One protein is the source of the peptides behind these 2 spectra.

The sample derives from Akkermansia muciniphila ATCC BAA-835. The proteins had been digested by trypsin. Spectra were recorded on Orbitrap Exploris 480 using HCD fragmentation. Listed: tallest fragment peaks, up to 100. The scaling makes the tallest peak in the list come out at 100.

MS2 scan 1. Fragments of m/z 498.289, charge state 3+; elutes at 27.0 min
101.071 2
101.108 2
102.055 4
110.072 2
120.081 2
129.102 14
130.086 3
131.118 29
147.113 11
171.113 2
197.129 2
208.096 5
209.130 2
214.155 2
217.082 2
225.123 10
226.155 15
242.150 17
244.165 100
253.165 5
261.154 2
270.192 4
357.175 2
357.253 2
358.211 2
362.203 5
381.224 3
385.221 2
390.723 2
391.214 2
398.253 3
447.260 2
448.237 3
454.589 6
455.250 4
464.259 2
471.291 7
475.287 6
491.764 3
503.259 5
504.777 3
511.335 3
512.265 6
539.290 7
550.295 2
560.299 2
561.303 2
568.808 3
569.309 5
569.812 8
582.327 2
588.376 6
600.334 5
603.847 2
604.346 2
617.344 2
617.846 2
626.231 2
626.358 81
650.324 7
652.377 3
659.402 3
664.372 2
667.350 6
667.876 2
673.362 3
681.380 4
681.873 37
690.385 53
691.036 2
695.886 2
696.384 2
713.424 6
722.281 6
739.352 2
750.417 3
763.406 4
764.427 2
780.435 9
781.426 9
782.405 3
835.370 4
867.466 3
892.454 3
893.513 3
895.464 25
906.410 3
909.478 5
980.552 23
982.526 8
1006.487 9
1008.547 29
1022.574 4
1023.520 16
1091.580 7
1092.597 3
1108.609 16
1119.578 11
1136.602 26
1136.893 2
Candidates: {"LQLRPGDLENIPK": "near certain, 99%"}
Fragment assignments:
101.071 → imm Q
101.108 → imm K
102.055 → imm E
129.102 → y1-H2O
130.086 → y1-NH3
147.113 → y1
214.155 → a2
225.123 → b2-NH3
226.155 → y2-H2O
242.150 → b2
244.165 → y2
270.192 → internal-LR
357.175 → internal-LEN
357.253 → y3
390.723 → b7²⁺
398.253 → internal-QLR
447.260 → b8²⁺
471.291 → y4
491.764 → y9²⁺
511.335 → b4
560.299 → b10-NH3²⁺
561.303 → y10-NH3²⁺
568.808 → b10²⁺
569.812 → y10²⁺
582.327 → y5-H2O
600.334 → y5
617.344 → y11-H2O²⁺
617.846 → y11-NH3²⁺
626.358 → y11²⁺
681.380 → y12-H2O²⁺
681.873 → y12-NH3²⁺
690.385 → y12²⁺
696.384 → y6-NH3
713.424 → y6
763.406 → b7-NH3
780.435 → b7
867.466 → y8-H2O
893.513 → b8
982.526 → y9
1022.574 → b9
1108.609 → a10
1119.578 → b10-NH3
1136.602 → b10

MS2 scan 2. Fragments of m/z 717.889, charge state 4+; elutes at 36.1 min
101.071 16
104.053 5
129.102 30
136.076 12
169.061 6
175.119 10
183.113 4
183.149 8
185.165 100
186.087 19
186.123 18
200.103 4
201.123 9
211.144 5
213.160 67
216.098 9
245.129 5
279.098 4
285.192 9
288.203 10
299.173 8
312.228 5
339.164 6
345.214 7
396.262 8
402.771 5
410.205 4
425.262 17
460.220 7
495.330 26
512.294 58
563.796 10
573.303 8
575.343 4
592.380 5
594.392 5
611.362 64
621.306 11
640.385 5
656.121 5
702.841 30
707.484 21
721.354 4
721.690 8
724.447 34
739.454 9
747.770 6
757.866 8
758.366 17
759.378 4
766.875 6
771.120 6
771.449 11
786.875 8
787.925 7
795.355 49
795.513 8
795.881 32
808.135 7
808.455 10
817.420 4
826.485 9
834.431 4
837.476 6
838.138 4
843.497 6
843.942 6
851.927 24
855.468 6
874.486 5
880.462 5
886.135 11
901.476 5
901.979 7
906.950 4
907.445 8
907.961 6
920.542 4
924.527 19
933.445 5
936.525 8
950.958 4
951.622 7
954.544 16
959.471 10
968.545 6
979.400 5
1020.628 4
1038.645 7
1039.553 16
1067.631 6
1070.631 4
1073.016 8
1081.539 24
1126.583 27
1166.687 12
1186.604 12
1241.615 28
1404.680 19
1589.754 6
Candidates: {"IVVGKPIPFSQLGQYDSDEAIVSHLR": "near certain, 99%"}
Fragment assignments:
101.071 → imm Q
136.076 → imm Y
175.119 → y1
183.149 → internal-PI-CO
185.165 → a2
186.087 → internal-GQ
186.123 → internal-GK
211.144 → internal-PI
213.160 → b2
216.098 → internal-SQ
245.129 → internal-PF
279.098 → internal-YD
285.192 → internal-VGK
288.203 → y2
299.173 → internal-QLG
312.228 → b3
396.262 → internal-GKPI
402.771 → b8²⁺
425.262 → y3
460.220 → internal-PFSQ
512.294 → y4
563.796 → y10²⁺
573.303 → internal-PFSQL
575.343 → b11-NH3²⁺
594.392 → b6
611.362 → y5
621.306 → y11²⁺
640.385 → b12²⁺
702.841 → y12²⁺
707.484 → b7
721.354 → y19³⁺
721.690 → y19³⁺ M+1
724.447 → y6
757.866 → y13-H2O²⁺
758.366 → y13-NH3²⁺
766.875 → y13²⁺
786.875 → y14-NH3²⁺
851.927 → y15²⁺
886.135 → y24³⁺
906.950 → y16-H2O²⁺
907.445 → y16-NH3²⁺
924.527 → y8
950.958 → y17-NH3²⁺
959.471 → y17²⁺
1020.628 → b10-H2O
1038.645 → b10
1039.553 → y9
1073.016 → y19-NH3²⁺
1081.539 → y19²⁺
1126.583 → y10
1166.687 → b11
1186.604 → y21²⁺
1241.615 → y11
1404.680 → y12
1589.754 → y14

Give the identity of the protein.
Phospholipid/glycerol acyltransferase (Amuc_0593, B2UPF3).

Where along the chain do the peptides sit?
LQLRPGDLENIPK (70-82), IVVGKPIPFSQLGQYDSDEAIVSHLR (243-268).

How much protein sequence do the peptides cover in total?
6% coverage, from 39 of 613 residues.